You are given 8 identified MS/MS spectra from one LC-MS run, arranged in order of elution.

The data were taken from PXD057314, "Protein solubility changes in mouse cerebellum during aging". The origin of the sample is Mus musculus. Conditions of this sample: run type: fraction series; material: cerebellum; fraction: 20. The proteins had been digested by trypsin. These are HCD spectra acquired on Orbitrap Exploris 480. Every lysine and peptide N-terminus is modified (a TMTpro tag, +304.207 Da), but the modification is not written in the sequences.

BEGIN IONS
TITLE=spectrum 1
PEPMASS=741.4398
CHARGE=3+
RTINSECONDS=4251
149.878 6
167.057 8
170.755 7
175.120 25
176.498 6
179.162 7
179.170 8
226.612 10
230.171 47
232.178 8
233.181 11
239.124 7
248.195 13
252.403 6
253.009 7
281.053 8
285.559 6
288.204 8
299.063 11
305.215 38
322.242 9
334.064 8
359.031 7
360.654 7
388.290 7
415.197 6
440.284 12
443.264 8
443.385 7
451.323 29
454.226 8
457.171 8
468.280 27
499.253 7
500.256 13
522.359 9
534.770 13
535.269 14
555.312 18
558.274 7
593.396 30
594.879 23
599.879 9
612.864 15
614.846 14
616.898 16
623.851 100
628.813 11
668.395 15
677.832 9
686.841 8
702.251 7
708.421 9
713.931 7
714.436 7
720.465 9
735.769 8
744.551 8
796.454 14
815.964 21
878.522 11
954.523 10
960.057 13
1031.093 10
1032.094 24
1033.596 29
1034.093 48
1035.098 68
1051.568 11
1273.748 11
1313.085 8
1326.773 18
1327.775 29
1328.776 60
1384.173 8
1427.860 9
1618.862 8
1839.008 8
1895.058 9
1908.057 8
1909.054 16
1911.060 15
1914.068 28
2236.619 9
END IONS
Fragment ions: 451.323 (y1 +K); 522.359 (y2 +A); 593.396 (y3 +A); 708.421 (y4 +D); 713.931 (y9 2+); 468.280 (b1 +Y); 555.312 (b2 +S); 668.395 (b3 +L); 796.454 (b4 +Q); 954.523 (b6 +SA); 440.284 (a1); 735.769 (p-NH3 3+); 305.215 (cleaved tag); 714.436 (y9 2+ isotope)
Hits:
1. YSLQSAAGKDAAK [90%]
Modified residues: only the fixed ones
Calculated mass: 2221.2888 Da

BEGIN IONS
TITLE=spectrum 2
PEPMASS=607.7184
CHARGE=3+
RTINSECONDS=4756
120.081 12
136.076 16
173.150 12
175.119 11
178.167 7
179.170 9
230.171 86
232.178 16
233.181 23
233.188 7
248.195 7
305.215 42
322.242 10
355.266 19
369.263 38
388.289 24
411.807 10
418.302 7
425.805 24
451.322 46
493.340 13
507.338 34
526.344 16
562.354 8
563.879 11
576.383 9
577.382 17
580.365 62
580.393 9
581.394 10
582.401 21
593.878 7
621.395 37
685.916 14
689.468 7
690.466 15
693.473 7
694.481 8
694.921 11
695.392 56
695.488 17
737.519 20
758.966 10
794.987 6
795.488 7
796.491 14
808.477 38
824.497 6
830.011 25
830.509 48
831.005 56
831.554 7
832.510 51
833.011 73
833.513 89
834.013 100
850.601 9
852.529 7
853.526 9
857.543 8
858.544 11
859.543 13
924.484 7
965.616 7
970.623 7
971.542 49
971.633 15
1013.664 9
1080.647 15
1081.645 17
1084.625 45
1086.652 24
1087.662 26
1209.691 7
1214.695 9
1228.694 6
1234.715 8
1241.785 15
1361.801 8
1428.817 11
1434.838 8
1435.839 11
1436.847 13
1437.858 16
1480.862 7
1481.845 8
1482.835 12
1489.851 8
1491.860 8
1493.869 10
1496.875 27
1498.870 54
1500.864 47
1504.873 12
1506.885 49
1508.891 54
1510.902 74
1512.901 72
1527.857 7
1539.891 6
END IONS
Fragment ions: 451.322 (y1 +K); 580.365 (y2 +E); 695.392 (y3 +D); 808.477 (y4 +L); 971.542 (y5 +Y); 1084.625 (y6 +I); 737.519 (b1 +K); 369.263 (b1 2+); 850.601 (b2 +I); 425.805 (b2 2+); 1013.664 (b3 +Y); 507.338 (b3 2+); 563.879 (b4 2+ +L); 1241.785 (b5 +D); 621.395 (b5 2+); 685.916 (b6 2+ +E); 562.354 (y2-H2O); 136.076 (Y immonium); 305.215 (cleaved tag)
Hits:
1. KIYLDEK [99%]
Modified residues: only the fixed ones
Calculated mass: 1820.1229 Da

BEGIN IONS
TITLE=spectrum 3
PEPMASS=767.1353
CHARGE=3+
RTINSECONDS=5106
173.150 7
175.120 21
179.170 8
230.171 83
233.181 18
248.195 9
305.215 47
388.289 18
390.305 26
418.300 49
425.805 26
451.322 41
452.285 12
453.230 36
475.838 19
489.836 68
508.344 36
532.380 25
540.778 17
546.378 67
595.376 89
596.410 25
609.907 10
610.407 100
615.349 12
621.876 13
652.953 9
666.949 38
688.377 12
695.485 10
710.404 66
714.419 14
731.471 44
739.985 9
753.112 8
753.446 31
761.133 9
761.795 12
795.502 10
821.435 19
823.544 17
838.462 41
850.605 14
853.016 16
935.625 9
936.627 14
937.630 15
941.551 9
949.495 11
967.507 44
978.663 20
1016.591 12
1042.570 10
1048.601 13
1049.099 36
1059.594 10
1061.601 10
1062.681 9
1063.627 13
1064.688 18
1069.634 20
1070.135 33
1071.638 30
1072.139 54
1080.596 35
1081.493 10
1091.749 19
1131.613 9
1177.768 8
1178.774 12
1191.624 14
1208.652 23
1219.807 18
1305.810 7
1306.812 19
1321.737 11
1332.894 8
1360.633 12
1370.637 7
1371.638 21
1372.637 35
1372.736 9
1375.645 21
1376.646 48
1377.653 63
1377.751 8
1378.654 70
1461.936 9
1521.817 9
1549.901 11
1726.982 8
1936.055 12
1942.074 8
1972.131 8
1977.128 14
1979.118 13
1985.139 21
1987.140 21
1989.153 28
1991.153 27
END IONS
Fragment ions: 451.322 (y1 +K); 508.344 (y2 +G); 595.376 (y3 +S); 710.404 (y4 +D); 838.462 (y5 +Q); 967.507 (y6 +E); 1080.596 (y7 +L); 1208.652 (y8 +Q); 1321.737 (y9 +I); 941.551 (y11 2+ +KQ); 418.300 (b1 +I); 850.605 (b2 +K); 425.805 (b2 2+); 978.663 (b3 +Q); 489.836 (b3 2+); 1091.749 (b4 +I); 546.378 (b4 2+); 1219.807 (b5 +Q); 610.407 (b5 2+); 1332.894 (b6 +L); 666.949 (b6 2+); 1461.936 (b7 +E); 731.471 (b7 2+); 795.502 (b8 2+ +Q); 853.016 (b9 2+ +D); 821.435 (y5-NH3); 949.495 (y6-H2O); 1191.624 (y8-NH3); 390.305 (a1); 761.133 (p-H2O 3+); 305.215 (cleaved tag)
Hits:
1. IKQIQLEQDSGK [99%]
Modified residues: only the fixed ones
Calculated mass: 2298.3729 Da

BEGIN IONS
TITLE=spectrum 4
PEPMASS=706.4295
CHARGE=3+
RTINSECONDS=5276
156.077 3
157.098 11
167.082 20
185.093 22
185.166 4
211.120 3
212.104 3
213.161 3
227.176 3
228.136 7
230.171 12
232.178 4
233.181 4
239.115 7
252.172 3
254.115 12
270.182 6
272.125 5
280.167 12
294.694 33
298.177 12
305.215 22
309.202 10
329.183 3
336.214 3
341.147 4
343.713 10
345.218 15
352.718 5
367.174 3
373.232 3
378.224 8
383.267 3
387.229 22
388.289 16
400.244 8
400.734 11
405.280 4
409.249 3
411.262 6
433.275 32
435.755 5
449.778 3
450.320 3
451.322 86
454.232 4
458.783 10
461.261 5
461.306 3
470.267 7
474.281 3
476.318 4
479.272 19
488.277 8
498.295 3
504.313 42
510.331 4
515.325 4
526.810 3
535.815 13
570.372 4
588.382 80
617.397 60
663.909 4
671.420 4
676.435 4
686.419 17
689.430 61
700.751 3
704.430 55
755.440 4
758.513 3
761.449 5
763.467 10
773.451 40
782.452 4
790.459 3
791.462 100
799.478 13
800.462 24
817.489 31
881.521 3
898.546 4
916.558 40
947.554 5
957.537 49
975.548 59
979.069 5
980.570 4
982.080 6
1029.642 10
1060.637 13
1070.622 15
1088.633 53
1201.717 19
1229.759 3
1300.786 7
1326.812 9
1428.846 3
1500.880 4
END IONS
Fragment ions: 451.322 (y1 +K); 588.382 (y2 +H); 294.694 (y2 2+); 689.430 (y3 +T); 345.218 (y3 2+); 817.489 (y4 +Q); 409.249 (y4 2+); 916.558 (y5 +V); 458.783 (y5 2+); 1029.642 (y6 +I); 515.325 (y6 2+); 1229.759 (y8 +SL); 1326.812 (y9 +P); 663.909 (y9 2+); 1500.880 (y11 +SS); 433.275 (b1 +Q); 504.313 (b2 +A); 617.397 (b3 +L); 704.430 (b4 +S); 791.462 (b5 +S); 975.548 (b7 +PS); 1088.633 (b8 +L); 1201.717 (b9 +I); 1300.786 (b10 +V); 1428.846 (b11 +Q); 570.372 (y2-H2O); 671.420 (y3-H2O); 336.214 (y3-H2O 2+); 799.478 (y4-H2O); 800.462 (y4-NH3); 400.244 (y4-H2O 2+); 400.734 (y4-NH3 2+); 898.546 (y5-H2O); 449.778 (y5-H2O 2+); 686.419 (b4-H2O); 773.451 (b5-H2O); 957.537 (b7-H2O); 1070.622 (b8-H2O); 405.280 (a1); 476.318 (a2); 676.435 (a4); 763.467 (a5); 947.554 (a7); 1060.637 (a8); 700.751 (p-NH3 3+); 157.098 (int. SP-CO); 167.082 (int. SP-H2O); 185.093 (int. SP); 185.166 (int. IV-CO); 211.120 (int. TH-CO); 213.161 (int. IV); 227.176 (int. LI); 228.136 (int. VQ); 239.115 (int. TH); 254.115 (int. SSP-H2O); 272.125 (int. SSP); 280.167 (int. PSL-H2O); 298.177 (int. PSL); 329.183 (int. VQT); 367.174 (int. QTH); 411.262 (int. PSLI); 510.331 (int. PSLIV); 305.215 (cleaved tag)
Hits:
1. QALSSPSLIVQTHK [99%]
Modified residues: only the fixed ones
Calculated mass: 2116.2501 Da

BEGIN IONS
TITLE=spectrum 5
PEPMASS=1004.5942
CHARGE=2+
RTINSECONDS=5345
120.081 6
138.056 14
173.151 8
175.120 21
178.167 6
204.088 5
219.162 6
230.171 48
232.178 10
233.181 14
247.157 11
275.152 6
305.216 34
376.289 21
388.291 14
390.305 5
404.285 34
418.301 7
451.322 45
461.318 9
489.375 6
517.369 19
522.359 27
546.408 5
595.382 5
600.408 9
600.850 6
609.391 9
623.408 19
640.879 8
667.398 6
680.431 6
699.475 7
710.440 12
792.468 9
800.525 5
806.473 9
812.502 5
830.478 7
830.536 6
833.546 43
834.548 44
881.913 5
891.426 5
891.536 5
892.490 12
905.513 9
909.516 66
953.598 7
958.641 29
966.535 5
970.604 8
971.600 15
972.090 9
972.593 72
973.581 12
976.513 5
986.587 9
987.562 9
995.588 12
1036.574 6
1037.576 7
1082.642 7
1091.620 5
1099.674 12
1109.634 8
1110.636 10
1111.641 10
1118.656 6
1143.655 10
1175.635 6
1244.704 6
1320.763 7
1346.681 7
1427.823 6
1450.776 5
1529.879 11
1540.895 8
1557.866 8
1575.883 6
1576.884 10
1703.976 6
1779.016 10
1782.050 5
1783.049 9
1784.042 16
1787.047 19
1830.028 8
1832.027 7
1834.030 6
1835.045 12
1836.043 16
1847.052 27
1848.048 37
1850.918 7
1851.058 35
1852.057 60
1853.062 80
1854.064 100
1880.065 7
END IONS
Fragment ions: 451.322 (y1 +K); 522.359 (y2 +A); 609.391 (y3 +S); 710.440 (y4 +T); 986.587 (y6 +IY); 1099.674 (y7 +I); 461.318 (b1 +R); 909.516 (b5); 1557.866 (b11); 1082.642 (y7-NH3); 892.490 (b5-NH3); 1118.656 (b7-NH3); 640.879 (b8-H2O 2+); 546.408 (a2); 1529.879 (a11); 995.588 (p-H2O 2+); 305.216 (cleaved tag)
Hits:
1. RIYGDIIYTSAK [99%]
Modified residues: only the fixed ones
Calculated mass: 2007.1650 Da
Looks chimeric with: VIM[Oxidation]VTGDHPITAK, charge 2, m/z 1003.59; its peaks: 517.369 (b2); 623.408 (y3); 833.546 (y5); 970.604 (y6); 1036.574 (b7)

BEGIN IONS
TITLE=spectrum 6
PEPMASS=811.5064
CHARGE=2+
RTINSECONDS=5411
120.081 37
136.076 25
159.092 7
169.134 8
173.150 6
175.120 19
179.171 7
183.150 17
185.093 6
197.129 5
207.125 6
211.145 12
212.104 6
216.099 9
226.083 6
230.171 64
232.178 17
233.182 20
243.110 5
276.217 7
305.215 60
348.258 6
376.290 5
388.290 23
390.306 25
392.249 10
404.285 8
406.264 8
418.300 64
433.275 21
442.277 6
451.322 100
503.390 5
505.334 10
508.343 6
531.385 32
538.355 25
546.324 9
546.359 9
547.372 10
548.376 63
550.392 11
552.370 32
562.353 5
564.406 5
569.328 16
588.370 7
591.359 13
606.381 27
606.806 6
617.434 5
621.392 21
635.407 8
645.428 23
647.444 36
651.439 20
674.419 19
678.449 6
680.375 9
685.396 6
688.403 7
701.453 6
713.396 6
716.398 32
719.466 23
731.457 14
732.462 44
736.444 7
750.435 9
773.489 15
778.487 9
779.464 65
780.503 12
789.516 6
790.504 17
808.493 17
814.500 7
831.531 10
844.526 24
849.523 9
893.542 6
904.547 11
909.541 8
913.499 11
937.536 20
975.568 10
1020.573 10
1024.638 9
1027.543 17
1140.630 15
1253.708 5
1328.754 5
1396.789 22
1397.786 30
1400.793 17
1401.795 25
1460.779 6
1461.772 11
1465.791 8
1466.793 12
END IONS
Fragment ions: 451.322 (y1 +K); 550.392 (y2 +V); 647.444 (y3 +P); 778.487 (y4 +M); 849.523 (y5 +A); 433.275 (b1 +Q); 546.359 (b2 +L); 674.419 (b3 +Q); 773.489 (b4 +V); 844.526 (b5 +A); 975.568 (b6 +M); 305.215 (cleaved tag)
Hits:
1. QLQVAMPVK [99%]
Modified residues: only the fixed ones
Calculated mass: 1620.9882 Da

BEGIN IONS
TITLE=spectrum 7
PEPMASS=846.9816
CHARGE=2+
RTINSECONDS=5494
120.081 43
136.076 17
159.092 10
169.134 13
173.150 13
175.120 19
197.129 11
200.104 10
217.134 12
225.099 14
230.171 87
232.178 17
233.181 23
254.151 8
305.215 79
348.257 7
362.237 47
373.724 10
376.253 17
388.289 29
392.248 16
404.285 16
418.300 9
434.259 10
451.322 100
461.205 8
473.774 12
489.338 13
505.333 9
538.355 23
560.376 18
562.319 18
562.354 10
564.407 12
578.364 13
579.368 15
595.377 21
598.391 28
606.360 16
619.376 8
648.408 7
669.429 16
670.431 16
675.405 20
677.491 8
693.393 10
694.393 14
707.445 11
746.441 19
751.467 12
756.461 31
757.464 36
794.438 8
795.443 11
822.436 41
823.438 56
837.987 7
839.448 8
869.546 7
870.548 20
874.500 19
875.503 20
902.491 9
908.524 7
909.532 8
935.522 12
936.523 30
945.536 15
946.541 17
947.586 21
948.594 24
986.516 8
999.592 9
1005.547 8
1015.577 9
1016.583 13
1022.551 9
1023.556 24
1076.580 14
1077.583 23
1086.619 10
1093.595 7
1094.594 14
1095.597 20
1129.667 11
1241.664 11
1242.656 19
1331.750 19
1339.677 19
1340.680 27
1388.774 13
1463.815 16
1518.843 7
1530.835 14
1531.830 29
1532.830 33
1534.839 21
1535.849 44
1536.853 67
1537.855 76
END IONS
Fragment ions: 451.322 (y1 +K); 538.355 (y2 +S); 839.448 (y5 +GED); 986.516 (y6 +F); 376.253 (b1 +A); 489.338 (b2 +L); 560.376 (b3 +A); 707.445 (b4 +F); 348.257 (a1); 120.081 (F immonium); 305.215 (cleaved tag)
Hits:
1. ALAFFGEDSK [90%]
Modified residues: only the fixed ones
Calculated mass: 1691.9380 Da

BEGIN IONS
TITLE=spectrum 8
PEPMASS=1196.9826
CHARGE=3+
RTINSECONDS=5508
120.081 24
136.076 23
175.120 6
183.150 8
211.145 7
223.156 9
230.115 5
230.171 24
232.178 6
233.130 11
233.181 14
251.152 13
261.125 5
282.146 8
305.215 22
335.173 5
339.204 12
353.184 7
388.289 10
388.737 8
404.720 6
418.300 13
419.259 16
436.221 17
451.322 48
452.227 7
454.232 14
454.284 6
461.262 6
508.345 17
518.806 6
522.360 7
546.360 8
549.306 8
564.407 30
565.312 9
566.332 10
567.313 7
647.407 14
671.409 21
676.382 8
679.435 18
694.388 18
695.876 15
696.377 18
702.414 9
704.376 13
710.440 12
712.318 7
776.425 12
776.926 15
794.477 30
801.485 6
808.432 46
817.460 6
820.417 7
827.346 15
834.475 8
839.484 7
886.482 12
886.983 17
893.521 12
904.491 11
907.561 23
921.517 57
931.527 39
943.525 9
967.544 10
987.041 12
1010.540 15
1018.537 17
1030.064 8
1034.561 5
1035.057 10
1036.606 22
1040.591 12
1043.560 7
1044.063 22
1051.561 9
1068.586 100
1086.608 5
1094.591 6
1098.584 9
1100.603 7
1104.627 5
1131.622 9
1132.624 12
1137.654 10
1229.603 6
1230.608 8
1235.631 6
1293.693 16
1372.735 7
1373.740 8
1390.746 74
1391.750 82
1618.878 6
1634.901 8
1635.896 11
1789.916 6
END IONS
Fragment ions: 451.322 (y1 +K); 564.407 (y2 +L); 679.435 (y3 +D); 1010.540 (y6 +SED); 1293.693 (y9 +PSV); 1390.746 (y10 +P); 695.876 (y10 2+); 419.259 (b1 +N); 566.332 (b2 +F); 694.388 (b3 +Q); 808.432 (b4 +N); 921.517 (b5 +I); 1068.586 (b6 +F); 1634.901 (b12); 886.482 (b13 2+ +H); 1043.560 (b16 2+ +LSN); 1372.735 (y10-H2O); 549.306 (b2-NH3); 676.382 (b3-H2O); 904.491 (b5-NH3); 1051.561 (b6-NH3); 1035.057 (b16-NH3 2+); 893.521 (a5); 1040.591 (a6); 282.146 (int. PPS); 353.184 (int. PPSA); 452.227 (int. HLSN); 454.232 (int. PPSAT); 567.313 (int. PPSATL); 120.081 (F immonium); 305.215 (cleaved tag); 696.377 (y10 2+ isotope); 886.983 (b13 2+ isotope); 1373.740 (y10-H2O isotope); 1391.750 (y10 isotope); 1635.896 (b12 isotope)
Hits:
1. NFQNIFPPSATLHLSNIPPSVSEDDLK [99%]
Modified residues: only the fixed ones
Calculated mass: 3587.9121 Da